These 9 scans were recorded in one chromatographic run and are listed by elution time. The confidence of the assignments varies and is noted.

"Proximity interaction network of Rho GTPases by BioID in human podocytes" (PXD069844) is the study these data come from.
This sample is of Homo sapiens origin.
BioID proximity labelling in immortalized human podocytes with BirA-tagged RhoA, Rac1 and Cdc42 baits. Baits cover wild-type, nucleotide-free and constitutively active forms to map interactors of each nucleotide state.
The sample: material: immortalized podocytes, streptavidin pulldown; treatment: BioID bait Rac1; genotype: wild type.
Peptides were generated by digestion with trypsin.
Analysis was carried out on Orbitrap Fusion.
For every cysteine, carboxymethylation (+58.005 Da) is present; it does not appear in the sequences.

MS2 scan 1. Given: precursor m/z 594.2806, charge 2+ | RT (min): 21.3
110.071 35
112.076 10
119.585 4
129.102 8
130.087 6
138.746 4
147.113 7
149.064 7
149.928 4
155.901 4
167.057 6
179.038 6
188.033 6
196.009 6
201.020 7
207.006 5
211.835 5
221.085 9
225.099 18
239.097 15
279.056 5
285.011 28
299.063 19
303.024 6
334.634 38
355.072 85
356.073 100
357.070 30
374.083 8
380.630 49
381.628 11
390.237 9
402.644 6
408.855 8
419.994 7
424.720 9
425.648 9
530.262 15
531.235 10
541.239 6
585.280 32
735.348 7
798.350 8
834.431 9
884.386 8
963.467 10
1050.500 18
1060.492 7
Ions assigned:
147.113 → y1 +K
390.237 → y3 +S(fo)K
735.348 → y6 +ETD
834.431 → y7 +V
963.467 → y8 +E
1050.500 → y9 +S
225.099 → b2 +HS
129.102 → y1-H2O
130.087 → y1-NH3
585.280 → prec-H2O++
110.071 → imm(H)
Peptide call: HSEVETDS(fo)KK, uncertain, 60% / HSEVETDSK(fo)K, outside chance, 15%
The fragments leave the site open.

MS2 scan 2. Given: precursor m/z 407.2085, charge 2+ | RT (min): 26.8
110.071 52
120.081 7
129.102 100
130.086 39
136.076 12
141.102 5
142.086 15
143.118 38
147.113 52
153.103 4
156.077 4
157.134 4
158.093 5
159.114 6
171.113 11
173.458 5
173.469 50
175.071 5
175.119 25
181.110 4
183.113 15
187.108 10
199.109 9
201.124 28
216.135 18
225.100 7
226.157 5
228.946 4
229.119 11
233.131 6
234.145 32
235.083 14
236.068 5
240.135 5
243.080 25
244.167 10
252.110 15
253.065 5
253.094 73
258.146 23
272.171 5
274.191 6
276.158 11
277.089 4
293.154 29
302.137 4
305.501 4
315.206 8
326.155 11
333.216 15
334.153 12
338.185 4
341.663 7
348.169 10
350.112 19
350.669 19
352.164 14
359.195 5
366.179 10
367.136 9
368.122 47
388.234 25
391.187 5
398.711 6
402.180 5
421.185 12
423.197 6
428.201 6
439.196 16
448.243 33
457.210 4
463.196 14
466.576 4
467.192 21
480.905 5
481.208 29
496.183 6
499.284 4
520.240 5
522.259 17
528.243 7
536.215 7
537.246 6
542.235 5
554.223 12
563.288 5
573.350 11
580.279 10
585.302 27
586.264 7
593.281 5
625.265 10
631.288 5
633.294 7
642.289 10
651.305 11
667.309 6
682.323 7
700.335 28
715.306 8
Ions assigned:
147.113 → y1 +K
234.145 → y2 +S
333.216 → y3 +V
448.243 → y4 +D
585.302 → y5 +H
293.154 → y5++
700.335 → y6 +D
350.669 → y6++
229.119 → b2 +LD
366.179 → b3 +H
481.208 → b4 +D
580.279 → b5 +V
667.309 → b6 +S
334.153 → b6++
129.102 → y1-H2O
130.086 → y1-NH3
216.135 → y2-H2O
315.206 → y3-H2O
682.323 → y6-H2O
341.663 → y6-H2O++
348.169 → b3-H2O
463.196 → b4-H2O
201.124 → a2
338.185 → a3
302.137 → int(DVS)
352.164 → int(HDV)
368.122 → int(DHD)
439.196 → int(HDVS)
467.192 → int(DHDV)
110.071 → imm(H)
Peptide call: LDHDVSK, secure, 99%

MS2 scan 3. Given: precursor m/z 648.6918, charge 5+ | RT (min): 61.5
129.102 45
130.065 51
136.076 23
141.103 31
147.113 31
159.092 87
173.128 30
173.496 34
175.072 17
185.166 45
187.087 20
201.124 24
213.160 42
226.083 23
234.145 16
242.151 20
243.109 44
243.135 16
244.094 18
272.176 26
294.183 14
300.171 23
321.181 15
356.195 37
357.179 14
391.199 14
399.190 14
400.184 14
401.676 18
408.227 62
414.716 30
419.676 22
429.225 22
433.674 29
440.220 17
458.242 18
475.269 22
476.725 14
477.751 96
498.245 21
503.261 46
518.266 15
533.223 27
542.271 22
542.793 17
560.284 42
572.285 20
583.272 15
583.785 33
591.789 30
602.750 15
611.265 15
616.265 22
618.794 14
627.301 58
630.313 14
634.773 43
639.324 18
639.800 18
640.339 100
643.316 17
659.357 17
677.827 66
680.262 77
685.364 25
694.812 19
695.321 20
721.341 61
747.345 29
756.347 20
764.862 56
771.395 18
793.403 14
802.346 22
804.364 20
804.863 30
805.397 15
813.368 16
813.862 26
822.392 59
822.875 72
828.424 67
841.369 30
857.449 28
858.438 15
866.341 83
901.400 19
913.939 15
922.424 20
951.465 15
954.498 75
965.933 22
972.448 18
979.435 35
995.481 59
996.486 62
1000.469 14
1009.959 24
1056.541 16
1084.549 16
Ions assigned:
147.113 → y1 +K
234.145 → y2 +S
321.181 → y3 +S
458.242 → y4 +H
572.285 → y5 +N
685.364 → y6 +L
951.465 → y8 +EH
583.785 → y10++ +SQ
627.301 → y11++ +S
677.827 → y12++ +T
721.341 → y13++ +S
764.862 → y14++ +S
922.424 → y17++ +SLD
965.933 → y18++ +S
533.223 → b5
680.262 → b6 +M(ox)
866.341 → b7 +W
433.674 → b7++
979.435 → b8 +I
611.265 → b10++ +NQ
129.102 → y1-H2O
440.220 → y4-H2O
805.397 → y7-NH3
618.794 → y11-NH3++
756.347 → y14-NH3++
813.368 → y15-H2O++
813.862 → y15-NH3++
1000.469 → y19-H2O++
400.184 → b4-H2O
616.265 → b6-CH4SO
802.346 → b7-CH4SO
602.750 → b10-NH3++
356.195 → int(INQ)
159.092 → imm(W)
Peptide call: KSDSDM(ox)WINQSSSLDSSTSSQEHLNHSSK as its M+1 isotope, secure, 98%

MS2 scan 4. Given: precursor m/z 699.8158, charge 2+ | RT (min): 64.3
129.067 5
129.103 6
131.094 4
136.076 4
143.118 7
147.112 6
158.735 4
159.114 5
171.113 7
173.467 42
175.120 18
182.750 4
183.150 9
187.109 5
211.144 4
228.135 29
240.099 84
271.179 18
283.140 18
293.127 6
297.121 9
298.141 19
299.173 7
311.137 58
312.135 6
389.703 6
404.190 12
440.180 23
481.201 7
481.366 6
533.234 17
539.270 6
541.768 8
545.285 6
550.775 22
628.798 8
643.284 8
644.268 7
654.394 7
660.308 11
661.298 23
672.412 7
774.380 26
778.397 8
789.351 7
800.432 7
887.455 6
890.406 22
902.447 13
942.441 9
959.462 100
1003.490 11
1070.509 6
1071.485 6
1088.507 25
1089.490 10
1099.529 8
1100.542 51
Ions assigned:
175.120 → y1 +R
404.190 → y3 +ND
533.234 → y4 +E
661.298 → y5 +Q
774.380 → y6 +L
902.447 → y7 +Q
959.462 → y8 +G
1088.507 → y9 +E
628.798 → y11++ +PA
240.099 → b3 +(fo)-GGP
311.137 → b4 +A
440.180 → b5 +E
643.284 → y5-H2O
644.268 → y5-NH3
942.441 → y8-NH3
1070.509 → y9-H2O
1071.485 → y9-NH3
293.127 → b4-H2O
283.140 → a4
298.141 → int(PAE)
299.173 → int(GQL)
Peptide call: (fo)-GGPAEGQLQENDR, probable, 90%

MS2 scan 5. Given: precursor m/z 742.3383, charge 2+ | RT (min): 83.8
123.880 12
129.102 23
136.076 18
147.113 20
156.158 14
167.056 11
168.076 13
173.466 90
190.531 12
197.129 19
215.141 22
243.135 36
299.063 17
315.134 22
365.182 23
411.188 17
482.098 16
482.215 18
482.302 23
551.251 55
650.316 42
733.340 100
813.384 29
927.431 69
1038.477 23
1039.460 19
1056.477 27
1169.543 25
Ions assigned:
147.113 → y1 +K
551.251 → y5
650.316 → y6 +V
813.384 → y7 +Y
927.431 → y8 +N
1056.477 → y9 +E
1169.543 → y10 +L
315.134 → b3 +QGE
129.102 → y1-H2O
1038.477 → y9-H2O
1039.460 → y9-NH3
168.076 → b2-H2O
411.188 → b4-NH3
733.340 → prec-H2O++
215.141 → int(EL-CO)
243.135 → int(EL)
136.076 → imm(Y)
Peptide call: QGELENYVSD(-h2o)GYK, uncertain, 60% / QGELENYVS(-h2o)DGYK, outside chance, 30%
The fragments leave the site open.

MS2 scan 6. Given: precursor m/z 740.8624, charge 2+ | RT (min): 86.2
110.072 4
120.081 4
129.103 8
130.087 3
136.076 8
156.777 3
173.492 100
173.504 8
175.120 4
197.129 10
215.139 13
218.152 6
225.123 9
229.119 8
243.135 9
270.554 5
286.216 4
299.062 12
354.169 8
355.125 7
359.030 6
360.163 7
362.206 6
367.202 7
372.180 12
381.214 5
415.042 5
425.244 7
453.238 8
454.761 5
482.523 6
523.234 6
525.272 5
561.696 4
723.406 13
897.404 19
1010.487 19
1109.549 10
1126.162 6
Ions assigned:
362.206 → y3 +SQK
525.272 → y4 +Y
897.404 → y7 +S(fo)EQ
1010.487 → y8 +L
1109.549 → y9 +V
243.135 → b2 +EL
372.180 → b3 +E
129.103 → y1-H2O
130.087 → y1-NH3
225.123 → b2-H2O
354.169 → b3-H2O
453.238 → b4-H2O
215.139 → a2
136.076 → imm(Y)
Peptide call: ELEVLS(fo)EQYSQK, probable, 85%

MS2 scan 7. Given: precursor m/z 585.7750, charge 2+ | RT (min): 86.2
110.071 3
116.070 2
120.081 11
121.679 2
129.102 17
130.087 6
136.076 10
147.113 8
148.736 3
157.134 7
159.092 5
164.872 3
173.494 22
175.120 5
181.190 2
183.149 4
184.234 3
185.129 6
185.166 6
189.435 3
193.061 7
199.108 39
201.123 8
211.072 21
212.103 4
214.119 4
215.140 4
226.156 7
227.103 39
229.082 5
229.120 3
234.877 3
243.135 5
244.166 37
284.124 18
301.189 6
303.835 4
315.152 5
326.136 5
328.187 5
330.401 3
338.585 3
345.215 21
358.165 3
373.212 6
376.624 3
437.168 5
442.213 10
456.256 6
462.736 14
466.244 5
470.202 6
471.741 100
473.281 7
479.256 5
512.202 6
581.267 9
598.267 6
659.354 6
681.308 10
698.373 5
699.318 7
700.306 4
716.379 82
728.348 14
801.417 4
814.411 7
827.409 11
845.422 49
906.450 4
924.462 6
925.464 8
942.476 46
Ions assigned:
147.113 → y1 +K
244.166 → y2 +P
345.215 → y3 +T
473.281 → y4 +Q
659.354 → y5 +W
716.379 → y6 +G
845.422 → y7 +E
942.476 → y8 +P
471.741 → y8++
229.082 → b2 +(fo)-EA
326.136 → b3 +P
512.202 → b5 +EG
129.102 → y1-H2O
130.087 → y1-NH3
226.156 → y2-H2O
328.187 → y3-NH3
698.373 → y6-H2O
827.409 → y7-H2O
924.462 → y8-H2O
462.736 → y8-H2O++
211.072 → b2-H2O
437.168 → b4-H2O
199.108 → int(TP)
227.103 → int(PE)
284.124 → int(PEG)
598.267 → int(PEGWQ)
699.318 → int(PEGWQT)
159.092 → imm(W)
Peptide call: (fo)-EAPEGWQTPK, favoured, 80%

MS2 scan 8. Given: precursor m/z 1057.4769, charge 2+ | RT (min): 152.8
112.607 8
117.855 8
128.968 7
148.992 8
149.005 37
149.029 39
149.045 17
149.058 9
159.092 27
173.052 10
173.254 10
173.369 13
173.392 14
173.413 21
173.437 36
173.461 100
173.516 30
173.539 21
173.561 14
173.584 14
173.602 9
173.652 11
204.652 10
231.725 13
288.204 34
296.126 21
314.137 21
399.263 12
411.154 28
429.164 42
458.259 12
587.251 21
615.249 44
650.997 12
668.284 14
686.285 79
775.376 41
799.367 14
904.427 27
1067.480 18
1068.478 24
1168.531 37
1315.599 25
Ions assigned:
288.204 → y2 +IR
775.376 → y7
904.427 → y8 +E
1067.480 → y9 +Y
1168.531 → y10 +T
1315.599 → y11 +F
314.137 → b3 +(fo)-SPT
429.164 → b4 +D
615.249 → b5 +W
686.285 → b6 +A
799.367 → b7 +L
296.126 → b3-H2O
411.154 → b4-H2O
587.251 → a5
159.092 → imm(W)
1068.478 → y9 isotope
Peptide call: (fo)-SPTDWALFTYEGNSNDIR, probable, 90%

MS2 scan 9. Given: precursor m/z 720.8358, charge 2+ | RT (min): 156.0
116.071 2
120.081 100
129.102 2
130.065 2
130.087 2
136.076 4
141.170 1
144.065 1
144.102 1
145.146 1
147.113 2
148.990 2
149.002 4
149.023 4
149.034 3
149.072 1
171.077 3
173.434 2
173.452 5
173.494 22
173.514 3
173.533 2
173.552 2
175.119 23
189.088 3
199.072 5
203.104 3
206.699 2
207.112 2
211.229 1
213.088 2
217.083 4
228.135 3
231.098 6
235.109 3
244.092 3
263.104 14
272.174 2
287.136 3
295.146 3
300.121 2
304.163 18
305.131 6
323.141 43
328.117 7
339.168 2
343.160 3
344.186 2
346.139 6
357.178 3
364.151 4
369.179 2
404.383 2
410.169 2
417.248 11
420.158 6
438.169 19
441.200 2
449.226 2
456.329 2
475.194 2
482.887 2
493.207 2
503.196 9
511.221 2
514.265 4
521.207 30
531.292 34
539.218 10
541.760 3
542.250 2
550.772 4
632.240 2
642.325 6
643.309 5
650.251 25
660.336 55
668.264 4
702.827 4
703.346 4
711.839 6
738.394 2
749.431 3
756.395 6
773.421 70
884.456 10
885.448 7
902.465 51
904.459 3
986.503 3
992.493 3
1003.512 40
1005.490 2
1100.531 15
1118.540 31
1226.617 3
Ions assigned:
175.119 → y1 +R
304.163 → y2 +E
417.248 → y3 +L
531.292 → y4 +N
660.336 → y5 +E
773.421 → y6 +L
902.465 → y7 +E
1003.512 → y8 +T
1118.540 → y9 +D
323.141 → b2 +(fo)-FF
438.169 → b3 +D
539.218 → b4 +T
668.264 → b5 +E
287.136 → y2-NH3
514.265 → y4-NH3
642.325 → y5-H2O
643.309 → y5-NH3
756.395 → y6-NH3
884.456 → y7-H2O
1100.531 → y9-H2O
550.772 → y9-H2O++
305.131 → b2-H2O
420.158 → b3-H2O
521.207 → b4-H2O
650.251 → b5-H2O
295.146 → a2
410.169 → a3
511.221 → a4
711.839 → prec-H2O++
189.088 → int(DT-CO)
199.072 → int(DT-H2O)
203.104 → int(TE-CO)
213.088 → int(TE-H2O)
217.083 → int(DT)
228.135 → int(NL)
231.098 → int(TE)
235.109 → int(FD-CO)
244.092 → int(EN)
263.104 → int(FD)
339.168 → int(LEN-H2O)
344.186 → int(TEL)
357.178 → int(LEN)
364.151 → int(FDT)
120.081 → imm(F)
Peptide call: (fo)-FFDTELENLER, probable, 85%